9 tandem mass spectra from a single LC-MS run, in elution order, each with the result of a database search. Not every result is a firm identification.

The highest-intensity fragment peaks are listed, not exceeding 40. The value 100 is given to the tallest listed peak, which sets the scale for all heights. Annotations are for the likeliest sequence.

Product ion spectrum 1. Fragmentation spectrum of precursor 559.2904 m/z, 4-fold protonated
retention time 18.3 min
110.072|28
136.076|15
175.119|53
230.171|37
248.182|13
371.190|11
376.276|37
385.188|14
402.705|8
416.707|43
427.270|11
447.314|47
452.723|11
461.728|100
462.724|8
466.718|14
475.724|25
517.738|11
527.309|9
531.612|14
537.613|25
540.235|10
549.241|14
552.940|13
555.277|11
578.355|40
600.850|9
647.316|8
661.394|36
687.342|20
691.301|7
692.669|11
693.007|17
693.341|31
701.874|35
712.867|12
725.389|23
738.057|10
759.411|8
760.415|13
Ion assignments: no assignments
ID: unknown

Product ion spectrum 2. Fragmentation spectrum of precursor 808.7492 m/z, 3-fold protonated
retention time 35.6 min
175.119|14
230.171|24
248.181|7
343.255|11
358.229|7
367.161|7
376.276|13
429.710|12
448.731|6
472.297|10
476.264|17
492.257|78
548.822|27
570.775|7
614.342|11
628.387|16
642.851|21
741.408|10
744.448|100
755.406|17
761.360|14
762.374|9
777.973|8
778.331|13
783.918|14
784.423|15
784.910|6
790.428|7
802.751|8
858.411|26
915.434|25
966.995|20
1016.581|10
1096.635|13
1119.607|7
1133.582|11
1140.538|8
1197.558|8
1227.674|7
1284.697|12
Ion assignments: y1 at 175.119; y4 at 492.257; y7 at 761.360; y8 at 858.411; y8 2+ at 429.710; y9 at 915.434; y11 at 1140.538; y11 2+ at 570.775; y12 at 1197.558; b9 at 1096.635; b9 2+ at 548.822; b10 at 1227.674; b10 2+ at 614.342; b11 at 1284.697; b11 2+ at 642.851; b13 2+ at 755.406; b14 2+ at 783.918; b18 2+ at 966.995; precursor-H2O 3+ at 802.751; int. PPGD at 367.161; cleaved tag at 230.171; b14 2+ isotope at 784.423
ID: (+229.16)-RGLP(+15.99)GALGEMGPQGPPGDP(+15.99)GFR 35%

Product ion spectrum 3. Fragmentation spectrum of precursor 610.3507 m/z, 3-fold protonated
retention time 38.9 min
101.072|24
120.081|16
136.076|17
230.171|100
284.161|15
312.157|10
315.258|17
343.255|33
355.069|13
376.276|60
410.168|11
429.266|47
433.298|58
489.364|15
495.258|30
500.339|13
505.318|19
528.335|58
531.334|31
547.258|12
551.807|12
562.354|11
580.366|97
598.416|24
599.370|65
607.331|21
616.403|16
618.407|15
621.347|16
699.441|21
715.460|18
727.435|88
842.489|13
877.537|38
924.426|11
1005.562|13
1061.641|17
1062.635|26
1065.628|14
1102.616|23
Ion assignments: y1 at 376.276; y2 at 433.298; y3 at 580.366; y8 at 1005.562; y9 at 1102.616; y9 2+ at 551.807; b2 at 429.266; b3 at 528.335; b4 at 599.370; b5 at 727.435; y3-H2O at 562.354; y10-NH3 2+ at 607.331; a3 at 500.339; int. DT(-18.01)I at 312.157; int. PGGDT(-18.01) at 410.168; imm. Q at 101.072; imm. F at 120.081; cleaved tag at 230.171
ID: (+229.16)-AQVAQPGGDT(-18.01)IFGK(+229.16) 60%; else (+229.16)-AQVAQPGGD(-18.01)TIFGK(+229.16) 25%
Species: Rattus norvegicus

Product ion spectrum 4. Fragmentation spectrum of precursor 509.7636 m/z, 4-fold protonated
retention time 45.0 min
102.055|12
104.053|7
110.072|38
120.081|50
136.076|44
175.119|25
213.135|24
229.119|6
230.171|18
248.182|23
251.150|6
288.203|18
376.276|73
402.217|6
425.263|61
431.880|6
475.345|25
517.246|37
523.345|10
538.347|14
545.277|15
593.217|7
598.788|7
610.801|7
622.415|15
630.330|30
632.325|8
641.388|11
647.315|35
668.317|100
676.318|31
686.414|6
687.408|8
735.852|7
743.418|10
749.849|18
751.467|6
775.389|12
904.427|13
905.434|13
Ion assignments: y1 at 175.119; y2 at 288.203; y3 at 425.263; y3 2+ at 213.135; y4 at 538.347; y10 2+ at 598.788; y11 2+ at 647.315; y11 3+ at 431.880; b2 at 402.217; b3 at 517.246; b4 at 630.330; b5 at 743.418; int. DL at 229.119; int. IH at 251.150; int. PAGTE(+21.98)D at 593.217; imm. H at 110.072; imm. Y at 136.076; cleaved tag at 230.171
ID: (+229.16)-GDDLLPAGTEDYIHIR with a sodium ion in place of a proton (+21.982 Da); the site is not settled 90%

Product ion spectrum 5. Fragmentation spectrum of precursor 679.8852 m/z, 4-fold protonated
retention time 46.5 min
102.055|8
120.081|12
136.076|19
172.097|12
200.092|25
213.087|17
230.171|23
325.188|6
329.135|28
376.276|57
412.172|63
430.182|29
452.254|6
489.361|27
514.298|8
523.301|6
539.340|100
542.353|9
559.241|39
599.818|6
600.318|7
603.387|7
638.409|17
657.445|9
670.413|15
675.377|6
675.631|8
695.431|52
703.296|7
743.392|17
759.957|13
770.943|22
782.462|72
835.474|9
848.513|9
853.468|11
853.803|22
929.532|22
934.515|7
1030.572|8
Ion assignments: y1 at 376.276; y2 at 489.361; y5 at 848.513; y6 2+ at 603.387; y9 2+ at 770.943; y9 3+ at 514.298; y10 2+ at 835.474; b3 at 542.353; b4 at 670.413; b6 at 934.515; b7-NH3 at 1030.572; precursor-H2O 4+ at 675.377; precursor-NH3 4+ at 675.631; imm. E at 102.055; imm. F at 120.081; imm. Y at 136.076; cleaved tag at 230.171
ID: (+229.16)-ALQQYTLEPSEK(+229.16)PFDLK(+229.16) + a sodium ion in place of a proton (+21.982 Da) (site open) 90%
Species: Rattus norvegicus

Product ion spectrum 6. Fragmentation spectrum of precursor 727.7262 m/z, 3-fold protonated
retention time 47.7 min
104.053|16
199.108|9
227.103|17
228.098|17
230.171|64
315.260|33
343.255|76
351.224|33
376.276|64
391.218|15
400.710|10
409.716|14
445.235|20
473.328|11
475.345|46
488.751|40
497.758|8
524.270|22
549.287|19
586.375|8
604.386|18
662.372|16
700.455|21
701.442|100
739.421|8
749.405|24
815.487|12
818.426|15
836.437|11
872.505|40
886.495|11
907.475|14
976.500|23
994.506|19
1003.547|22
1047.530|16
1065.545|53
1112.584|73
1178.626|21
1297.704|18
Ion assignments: y1 at 376.276; y2 at 475.345; y3 at 604.386; y4 at 701.442; y4 2+ at 351.224; y5 at 815.487; y6 at 872.505; y7 at 1003.547; b3 at 549.287; b4 at 662.372; b5 at 749.405; b6 at 836.437; b7 at 907.475; b8 at 994.506; b9 at 1065.545; b10 at 1178.626; y3-H2O at 586.375; b6-H2O at 818.426; b8-H2O at 976.500; b9-H2O at 1047.530; int. PQ(+0.98)-CO at 199.108; int. PQ(+0.98) at 227.103; imm. M at 104.053; cleaved tag at 230.171
ID: (+229.16)-FGDLSSASAIMGNPQ(+0.98)VK(+229.16) 98%
PTMs: a TMT 6/10/11-plex tag on the N-terminus, deamidation on Q15 and a TMT 6/10/11-plex tag on K17
Precursor mass error: +0.7 ppm
Matched intensity: 63%
Species: Rattus norvegicus

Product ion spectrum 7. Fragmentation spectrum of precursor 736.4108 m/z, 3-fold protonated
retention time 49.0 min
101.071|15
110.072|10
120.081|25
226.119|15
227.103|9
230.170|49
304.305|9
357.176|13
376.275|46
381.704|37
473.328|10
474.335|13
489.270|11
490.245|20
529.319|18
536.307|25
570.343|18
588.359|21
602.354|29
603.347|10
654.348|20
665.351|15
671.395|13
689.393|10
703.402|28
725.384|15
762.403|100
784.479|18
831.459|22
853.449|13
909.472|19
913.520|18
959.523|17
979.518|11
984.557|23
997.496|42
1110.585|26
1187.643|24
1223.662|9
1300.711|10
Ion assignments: y1 at 376.275; y3 at 588.359; y4 at 671.395; y5 at 784.479; y6 at 913.520; y7 at 984.557; b4 at 654.348; b5 at 725.384; b6 at 853.449; b8 at 997.496; b9 at 1110.585; b10 at 1223.662; y3-H2O at 570.343; imm. Q at 101.071; imm. F at 120.081; cleaved tag at 230.170
ID: (+229.16)-FGGYAQSGLLAEIT(-18.01)PDK(+229.16) 80%; else (+229.16)-FGGYAQSGLLAEITPD(-18.01)K(+229.16) 10%
Species: Escherichia coli

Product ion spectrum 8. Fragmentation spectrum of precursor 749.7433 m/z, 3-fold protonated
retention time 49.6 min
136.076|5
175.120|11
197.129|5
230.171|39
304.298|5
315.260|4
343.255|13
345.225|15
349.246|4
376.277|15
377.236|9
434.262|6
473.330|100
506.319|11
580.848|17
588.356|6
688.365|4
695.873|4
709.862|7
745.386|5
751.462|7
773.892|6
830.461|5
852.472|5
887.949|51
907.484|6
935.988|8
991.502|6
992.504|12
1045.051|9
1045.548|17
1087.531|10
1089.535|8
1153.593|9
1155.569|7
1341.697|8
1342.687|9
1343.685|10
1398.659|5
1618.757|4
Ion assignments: no assignments
ID: no reliable match

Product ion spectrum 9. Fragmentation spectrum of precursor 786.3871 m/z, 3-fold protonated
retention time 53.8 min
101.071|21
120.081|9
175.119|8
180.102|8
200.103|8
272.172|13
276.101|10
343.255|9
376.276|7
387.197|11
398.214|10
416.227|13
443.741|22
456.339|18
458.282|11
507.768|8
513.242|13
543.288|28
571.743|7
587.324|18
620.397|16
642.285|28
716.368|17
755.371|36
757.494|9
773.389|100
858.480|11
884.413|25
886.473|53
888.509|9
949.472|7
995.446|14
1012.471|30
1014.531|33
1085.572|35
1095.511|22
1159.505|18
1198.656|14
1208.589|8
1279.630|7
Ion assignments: y1 at 175.119; y2 at 272.172; y4 at 416.227; y5 at 513.242; y6 at 642.285; y7 at 755.371; y8 at 884.413; y9 at 1012.471; y10 at 1159.505; b2 at 458.282; b3 at 587.324; b4 at 716.368; b5 at 773.389; b6 at 886.473; b7 at 1014.531; b8 at 1085.572; b9 at 1198.656; y4-H2O at 398.214; y4-NH3 2+ at 200.103; y9-NH3 at 995.446; y10-CH4SO at 1095.511; y10-NH3 2+ at 571.743; y11-CH4SO at 1208.589; y12-CH4SO at 1279.630; a6 at 858.480; int. M(+15.99)Q at 276.101; imm. Q at 101.071
ID: (+229.16)-DLEEGIQALM(+15.99)QELED(-18.01)GSPR 75%; else (+229.16)-DLEEGIQALM(+15.99)QELEDGS(-18.01)PR 15%
Species: Rattus norvegicus

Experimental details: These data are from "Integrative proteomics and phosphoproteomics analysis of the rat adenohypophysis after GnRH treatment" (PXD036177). Material from Rattus norvegicus was analysed. The sample: material: adenohypophysis; multiplexed conditions: negative control and GnRH (gonadorelin) treated. Protein digestion was performed with trypsin. Acquisition: HCD on Q Exactive HF.